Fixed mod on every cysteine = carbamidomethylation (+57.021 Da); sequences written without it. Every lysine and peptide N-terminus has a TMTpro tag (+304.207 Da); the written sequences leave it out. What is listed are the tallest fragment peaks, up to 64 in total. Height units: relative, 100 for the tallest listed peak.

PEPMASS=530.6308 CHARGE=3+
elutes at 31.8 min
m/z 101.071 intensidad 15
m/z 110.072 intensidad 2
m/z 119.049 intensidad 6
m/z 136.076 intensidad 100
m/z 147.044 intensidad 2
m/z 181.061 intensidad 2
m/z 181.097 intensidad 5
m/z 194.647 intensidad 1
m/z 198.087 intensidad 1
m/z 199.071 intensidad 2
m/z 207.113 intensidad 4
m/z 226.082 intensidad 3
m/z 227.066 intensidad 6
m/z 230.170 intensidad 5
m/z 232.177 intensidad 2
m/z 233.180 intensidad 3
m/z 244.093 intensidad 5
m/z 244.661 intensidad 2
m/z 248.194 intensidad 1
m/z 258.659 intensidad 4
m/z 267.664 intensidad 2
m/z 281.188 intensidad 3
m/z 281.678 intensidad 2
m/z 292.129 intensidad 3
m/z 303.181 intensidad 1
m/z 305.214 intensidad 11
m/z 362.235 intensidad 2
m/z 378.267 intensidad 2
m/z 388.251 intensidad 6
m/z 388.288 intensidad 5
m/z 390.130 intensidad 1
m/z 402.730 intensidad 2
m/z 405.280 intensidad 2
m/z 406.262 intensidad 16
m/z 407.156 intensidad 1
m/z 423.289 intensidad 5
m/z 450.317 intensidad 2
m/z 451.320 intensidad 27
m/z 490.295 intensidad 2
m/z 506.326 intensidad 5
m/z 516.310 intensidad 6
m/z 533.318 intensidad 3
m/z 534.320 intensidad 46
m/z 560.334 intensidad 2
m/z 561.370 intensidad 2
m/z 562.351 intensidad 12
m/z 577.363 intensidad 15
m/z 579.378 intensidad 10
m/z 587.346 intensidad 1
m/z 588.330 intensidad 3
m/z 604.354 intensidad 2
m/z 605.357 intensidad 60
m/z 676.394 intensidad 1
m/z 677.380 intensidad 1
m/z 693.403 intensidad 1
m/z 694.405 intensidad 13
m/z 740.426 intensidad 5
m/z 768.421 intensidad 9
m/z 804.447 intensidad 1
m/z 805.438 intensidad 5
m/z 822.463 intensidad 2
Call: TQAYQDQK, probability 0.99
Elemental formula: C57[13C]14H114N14[15N]4O22 | Calculated mass: 1588.8706 Da | Intensity explained: 81% | Backbone bonds with an ion: 7 of 7 | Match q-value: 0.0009 | Source protein: Phosphoglucomutase-1 (PGM1, P36871) | Measured neutral mass: 1588.871 Da
Peak annotations: 451.320 [y1]; 579.378 [y2]; 694.405 [y3]; 822.463 [y4]; 406.262 [b1]; 534.320 [b2]; 605.357 [b3]; 768.421 [b4]; 561.370 [y2-H2O]; 562.351 [y2-NH3]; 281.678 [y2-NH3²⁺]; 676.394 [y3-H2O]; 677.380 [y3-NH3]; 804.447 [y4-H2O]; 805.438 [y4-NH3]; 402.730 [y4-H2O²⁺]; 516.310 [b2-H2O]; 587.346 [b3-H2O]; 588.330 [b3-NH3]; 378.267 [a1]; 506.326 [a2]; 577.363 [a3]; 740.426 [a4]; 244.093 [int(QD)]; 292.129 [int(YQ)]; 407.156 [int(YQD)]; 101.071 [imm Q]; 136.076 [imm Y]; 305.214 [cleaved tag]

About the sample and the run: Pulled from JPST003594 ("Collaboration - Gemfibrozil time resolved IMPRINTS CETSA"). The sample was prepared from Homo sapiens. Time-resolved IMPRINTS-CETSA (thermal shift proteomics) study of PC3 prostate cancer cells treated with 1 mM gemfibrozil, to find proteins whose thermal stability changes over time after treatment. DMSO control and four treatment times (30 min, 2 h, 6 h, 12 h) in three biological replicates were TMT16-multiplexed per heating temperature and fractionated before LC-MS. Sample conditions: strain: PC3; fraction: 8. The protein sample was treated with trypsin for digestion. Fragmentation: HCD; instrument: Q Exactive.